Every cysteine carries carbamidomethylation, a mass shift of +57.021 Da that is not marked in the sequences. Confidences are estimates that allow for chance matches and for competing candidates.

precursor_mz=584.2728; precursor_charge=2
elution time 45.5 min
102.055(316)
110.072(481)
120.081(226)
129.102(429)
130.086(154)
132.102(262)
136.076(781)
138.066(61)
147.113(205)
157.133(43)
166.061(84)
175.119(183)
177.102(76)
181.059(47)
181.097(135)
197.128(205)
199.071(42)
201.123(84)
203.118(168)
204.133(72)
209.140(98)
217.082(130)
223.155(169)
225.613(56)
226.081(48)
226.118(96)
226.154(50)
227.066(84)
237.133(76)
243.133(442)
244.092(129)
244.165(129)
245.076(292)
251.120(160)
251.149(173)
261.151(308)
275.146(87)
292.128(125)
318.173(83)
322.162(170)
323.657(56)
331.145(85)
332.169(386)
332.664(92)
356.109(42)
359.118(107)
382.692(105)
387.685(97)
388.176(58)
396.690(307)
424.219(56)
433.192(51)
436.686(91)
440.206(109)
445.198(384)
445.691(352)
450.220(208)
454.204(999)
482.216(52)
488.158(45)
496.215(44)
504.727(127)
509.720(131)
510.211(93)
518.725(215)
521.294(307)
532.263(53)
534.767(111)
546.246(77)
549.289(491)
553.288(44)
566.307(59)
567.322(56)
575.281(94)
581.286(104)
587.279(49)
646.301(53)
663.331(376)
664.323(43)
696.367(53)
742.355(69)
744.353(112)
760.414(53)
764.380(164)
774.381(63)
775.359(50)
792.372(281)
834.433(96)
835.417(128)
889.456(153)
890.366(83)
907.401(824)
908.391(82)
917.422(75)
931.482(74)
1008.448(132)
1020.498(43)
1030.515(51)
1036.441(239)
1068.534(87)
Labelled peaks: 102.06 is imm E, 110.07 is imm H, 132.10 is y1, 138.07 is a1, 166.06 is b1, 217.08 is internal ED-CO, 226.08 is internal NE-H2O, 227.07 is internal ED-H2O, 243.13 is y2-H2O, 244.09 is internal NE, 245.08 is internal ED, 275.15 is b4(2+), 322.16 is b2, 323.66 is b5-NH3(2+), 332.17 is b5(2+), 359.12 is internal NED, 387.69 is b6-H2O(2+), 388.18 is b6-NH3(2+), 396.69 is b6(2+), 433.19 is b3-NH3, 445.20 is b7-H2O(2+), 445.69 is b7-NH3(2+), 450.22 is b3, 454.20 is b7(2+), 488.16 is internal NEDE, 509.72 is b8-H2O(2+), 510.21 is b8-NH3(2+), 518.73 is b8(2+), 521.29 is a4, 532.26 is b4-NH3, 549.29 is b4, 646.30 is b5-NH3, 663.33 is b5, 764.38 is a6, 792.37 is b6, 890.37 is b7-NH3, 907.40 is b7, 1008.45 is a8, 1036.44 is b8
Candidate: (fo)-HRQVNEDEL, strong, 85%
Modifications: formylation on the N-terminus | Molecular formula: C47H74N16O19 | Monoisotopic mass: 1166.5316 Da | Precursor error: -0.5 ppm | Intensity explained: 56% | From protein: Sodium/potassium-transporting ATPase subunit gamma (Fxyd2, Q04646) | Position in protein: 62-70 | Protein's organism: Mus musculus | Neutral mass: 1166.531 Da

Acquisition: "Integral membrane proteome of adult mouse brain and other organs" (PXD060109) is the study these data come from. The sample was taken from Mus musculus. Experimental condition: genotype: wild type; material: kidney; extract: integral membrane fraction (carbonate-extracted); time: adult. Protease: trypsin.